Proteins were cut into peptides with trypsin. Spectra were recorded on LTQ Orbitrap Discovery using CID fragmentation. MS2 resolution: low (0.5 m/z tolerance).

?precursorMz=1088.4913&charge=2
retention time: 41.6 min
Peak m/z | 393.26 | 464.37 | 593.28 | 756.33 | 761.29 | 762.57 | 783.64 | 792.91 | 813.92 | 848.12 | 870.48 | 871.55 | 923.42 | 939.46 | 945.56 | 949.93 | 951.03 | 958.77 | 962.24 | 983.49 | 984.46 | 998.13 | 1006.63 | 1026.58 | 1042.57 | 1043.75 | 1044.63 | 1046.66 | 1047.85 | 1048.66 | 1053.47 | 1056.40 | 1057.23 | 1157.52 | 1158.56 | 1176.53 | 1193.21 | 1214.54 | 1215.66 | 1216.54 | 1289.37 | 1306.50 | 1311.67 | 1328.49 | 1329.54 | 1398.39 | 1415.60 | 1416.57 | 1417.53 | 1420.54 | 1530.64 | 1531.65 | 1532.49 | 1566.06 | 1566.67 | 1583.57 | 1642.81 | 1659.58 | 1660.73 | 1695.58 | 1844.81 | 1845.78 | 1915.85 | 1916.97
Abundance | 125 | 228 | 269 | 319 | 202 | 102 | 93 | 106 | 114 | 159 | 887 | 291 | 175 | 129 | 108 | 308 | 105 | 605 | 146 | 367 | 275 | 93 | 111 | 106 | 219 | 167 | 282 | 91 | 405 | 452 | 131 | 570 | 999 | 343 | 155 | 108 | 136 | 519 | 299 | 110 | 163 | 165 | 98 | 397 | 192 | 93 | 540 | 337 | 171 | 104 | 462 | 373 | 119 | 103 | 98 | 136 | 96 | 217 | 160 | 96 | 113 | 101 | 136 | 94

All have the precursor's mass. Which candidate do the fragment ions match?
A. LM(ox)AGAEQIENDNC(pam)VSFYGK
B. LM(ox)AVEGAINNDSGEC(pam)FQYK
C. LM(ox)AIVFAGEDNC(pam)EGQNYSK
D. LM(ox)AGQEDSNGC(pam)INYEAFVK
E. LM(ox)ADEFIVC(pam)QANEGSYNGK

LM(ox)AGQEDSNGC(pam)INYEAFVK, option D. Tally of matched b and y ions: 3 for A, 5 for B, 4 for C, 22 for D and 5 for E.

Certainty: fairly high, 90%
Ion assignments: 393.26 (y3), 464.37 (y4), 593.28 (y5), 756.33 (y6), 761.29 (b7), 870.48 (y7), 871.55 (y7 isotope), 958.77 (y17(2+)), 962.24 (b9), 983.49 (y8), 984.46 (y8 isotope), 1157.52 (y9), 1158.56 (y9 isotope), 1214.54 (y10), 1215.66 (y10 isotope), 1306.50 (b12), 1328.49 (y11), 1329.54 (y11 isotope), 1415.60 (y12), 1416.57 (y12 isotope), 1420.54 (b13), 1530.64 (y13), 1531.65 (y13 isotope), 1566.67 (b14-NH3), 1583.57 (b14), 1659.58 (y14), 1660.73 (y14 isotope), 1695.58 (b15-NH3), 1844.81 (y16), 1845.78 (y16 isotope), 1915.85 (y17), 1916.97 (y17 isotope)